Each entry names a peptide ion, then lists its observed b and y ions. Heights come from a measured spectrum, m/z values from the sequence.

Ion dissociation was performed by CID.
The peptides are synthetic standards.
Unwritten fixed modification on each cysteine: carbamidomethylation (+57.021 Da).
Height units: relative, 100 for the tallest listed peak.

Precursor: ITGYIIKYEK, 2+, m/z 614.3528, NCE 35
215.139 17 b2+
272.160 3 b3+
276.155 3 y2+
340.703 1 y5++
395.247 2 b7++
397.245 6 y6++
435.224 16 b4+
439.219 19 y3+
476.779 3 b8++
478.776 8 y7++
507.287 60 y8++
541.300 10 b9++
548.308 28 b5+
557.811 100 y9++
567.314 42 y4+
661.392 13 b6+
680.398 52 y5+
789.487 13 b7+
793.482 43 y6+
952.550 7 b8+
956.545 9 y7+
1013.567 62 y8+
1081.593 18 b9+
1114.614 11 y9+

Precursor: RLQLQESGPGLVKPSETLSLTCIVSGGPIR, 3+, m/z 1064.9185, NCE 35
385.256 2 y3+
398.251 3 b3+
442.277 4 y4+
499.299 6 y5+
511.335 7 b4+
533.786 5 b10++
586.331 18 y6+
590.328 6 b11++
630.342 2 y12++
639.394 13 b5+
685.399 15 y7+
686.884 6 y13++
703.909 1 b13++
737.408 2 y14++
752.436 9 b14++
768.436 19 b6+
795.952 1 b15++
798.483 12 y8+
801.930 2 y15++
845.446 1 y16++
855.468 10 b7+
860.473 6 b16++
893.972 12 y17++
910.997 4 b17++
912.490 23 b8+
958.019 19 y18++
958.514 53 y9+
967.539 10 b18++
1007.554 8 y19++
1009.543 4 b9+
1011.055 6 b19++
1059.562 3 y10+
1066.564 3 b10+
1067.597 4 b20++
1118.121 5 b21++
1141.133 4 y22++
1169.644 6 y23++
1172.646 24 y11+
1179.648 37 b11+
1198.136 3 b22++
1213.160 10 y24++
1254.678 3 b23++
1259.678 50 y12+
1277.681 2 y25++
1278.716 100 b12+
1304.212 7 b24++
1341.710 2 y26++
1347.728 8 b25++
1372.762 14 y13+
1376.239 2 b26++
1398.252 2 y27++
1404.750 4 b27++
1406.811 36 b13+
1453.276 1 b28++
1473.809 16 y14+
1509.818 10 b29++
1518.823 4 y29++
1602.852 5 y15+
1689.884 5 y16+
1786.937 65 y17+
1915.032 6 y18+

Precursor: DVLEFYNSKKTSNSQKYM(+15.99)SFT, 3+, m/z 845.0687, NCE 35
328.187 11 b3+
457.229 14 b4+
604.298 11 b5+
655.290 5 y11++
663.340 5 b11++
664.265 11 y5+
706.856 8 b12++
719.338 11 y12++
763.878 14 b13++
767.361 24 b6+
783.385 14 y13++
792.360 14 y6+
807.394 30 b14++
826.901 8 y14++
871.423 11 b15++
883.923 30 y15++
920.418 5 y7+
935.471 27 b16++
965.454 68 y16++
968.436 5 b8+
1007.450 32 y8+
1017.002 14 b17++
1038.988 100 y17++
1090.520 35 b18++
1096.531 5 b9+
1103.510 89 y18++
1121.493 8 y9+
1134.036 16 b19++
1160.052 70 y19++
1207.570 16 b20++
1208.525 16 y10+
1209.586 5 y20++
1224.626 5 b10+
1309.573 5 y11+

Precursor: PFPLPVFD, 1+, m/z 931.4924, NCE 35
281.113 5 y2+
342.181 10 b3+
455.265 21 b4+
477.234 80 y4+
552.318 3 b5+
590.318 3 y5+
651.386 17 b6+
687.371 100 y6+
798.455 44 b7+
834.440 8 y7+

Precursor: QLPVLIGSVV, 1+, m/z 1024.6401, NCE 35
551.355 4 b5+
587.376 5 y6+
664.439 20 b6+
721.461 10 b7+
783.497 17 y8+
808.493 12 b8+
907.561 100 b9+

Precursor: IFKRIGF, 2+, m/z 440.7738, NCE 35
166.086 44 y1+
223.108 7 y2+
261.160 22 b2+
310.698 25 y5++
329.724 7 b5++
336.192 4 y3+
358.234 24 b6++
384.232 64 y6++
389.255 9 b3+
492.293 24 y4+
545.356 13 b4+
620.388 100 y5+
658.440 4 b5+
715.461 35 b6+
767.456 25 y6+

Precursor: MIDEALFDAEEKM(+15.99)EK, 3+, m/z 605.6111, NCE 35
245.132 7 b2+
360.159 2 b3+
440.708 2 y7++
489.201 1 b4+
498.221 1 y8++
560.238 2 b5+
571.755 3 y9++
628.297 8 y10++
663.816 6 y11++
673.323 1 b6+
728.337 9 y12++
770.339 2 b13++
785.851 100 y13++
834.860 1 b14++
842.393 36 y14++

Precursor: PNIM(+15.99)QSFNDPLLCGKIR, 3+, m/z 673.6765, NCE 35
212.103 5 b2+
288.203 2 y2+
317.179 2 y5++
325.187 5 b3+
373.721 5 y6++
416.298 1 y3+
430.263 2 y7++
472.222 7 b4+
473.319 9 y4+
478.789 100 y8++
536.303 2 y9++
593.324 5 y10++
600.281 7 b5+
633.350 26 y5+
666.858 6 y11++
687.313 3 b6+
710.374 13 y12++
746.434 19 y6+
774.404 14 y13++
834.381 4 b7+
847.921 29 y14++
859.518 6 y7+
866.413 1 b15++
904.463 33 y15++
922.955 2 b16++
948.424 3 b8+
956.571 18 y8+
961.485 10 y16++
1063.451 31 b9+
1071.598 2 y9+
1273.588 2 b11+